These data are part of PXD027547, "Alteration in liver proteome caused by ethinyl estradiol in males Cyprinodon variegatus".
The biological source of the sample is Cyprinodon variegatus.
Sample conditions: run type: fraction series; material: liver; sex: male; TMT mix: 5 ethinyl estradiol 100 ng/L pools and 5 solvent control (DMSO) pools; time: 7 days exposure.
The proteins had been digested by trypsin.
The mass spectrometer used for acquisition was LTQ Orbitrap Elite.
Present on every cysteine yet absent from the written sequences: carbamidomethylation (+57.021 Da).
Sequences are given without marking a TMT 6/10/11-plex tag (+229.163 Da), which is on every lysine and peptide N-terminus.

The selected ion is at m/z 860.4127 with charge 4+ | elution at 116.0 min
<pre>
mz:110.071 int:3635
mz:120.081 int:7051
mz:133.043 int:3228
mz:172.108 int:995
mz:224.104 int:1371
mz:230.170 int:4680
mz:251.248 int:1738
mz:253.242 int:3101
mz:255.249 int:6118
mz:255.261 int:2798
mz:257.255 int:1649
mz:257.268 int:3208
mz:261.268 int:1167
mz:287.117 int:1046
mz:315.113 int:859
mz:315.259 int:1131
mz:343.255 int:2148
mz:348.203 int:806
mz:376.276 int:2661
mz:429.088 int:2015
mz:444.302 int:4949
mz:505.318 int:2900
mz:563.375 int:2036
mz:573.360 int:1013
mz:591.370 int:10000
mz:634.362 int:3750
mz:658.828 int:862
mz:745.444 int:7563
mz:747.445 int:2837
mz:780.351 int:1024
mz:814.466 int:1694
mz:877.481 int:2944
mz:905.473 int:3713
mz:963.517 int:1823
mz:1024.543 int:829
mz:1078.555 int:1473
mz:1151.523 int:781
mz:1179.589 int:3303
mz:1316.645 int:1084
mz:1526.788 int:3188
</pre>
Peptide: ITFPGCFTNTCCSHPLHTDSELEEK [0.99]
Modifications: only the fixed ones | Elemental formula: C142[13C]8H230N36[15N]2O48S3 | Error: +3.5 ppm | Backbone bonds with an ion: 14 of 24 | Neutral mass: 3437.622 Da | Residues the ladder does not order: P4-G5, F7-H14, P15-L16, S20-E21
Fragment ions:
591.370: b3+
745.444: b5+
120.081: imm. F
444.302: b2+
230.170: whole tag
634.362: y3+
905.473: b6+
110.071: imm. H
1179.589: y8+
133.043: imm. C(cam)
1526.788: y11+
877.481: a6+
505.318: y2+
747.445: y4+
376.276: y1+
343.255: b1+
563.375: a3+
963.517: y6+
1078.555: y7+
315.259: a1+
1316.645: y9+
573.360: b3-H2O+
658.828: y9++
315.113: internal PGC
348.203: internal HPL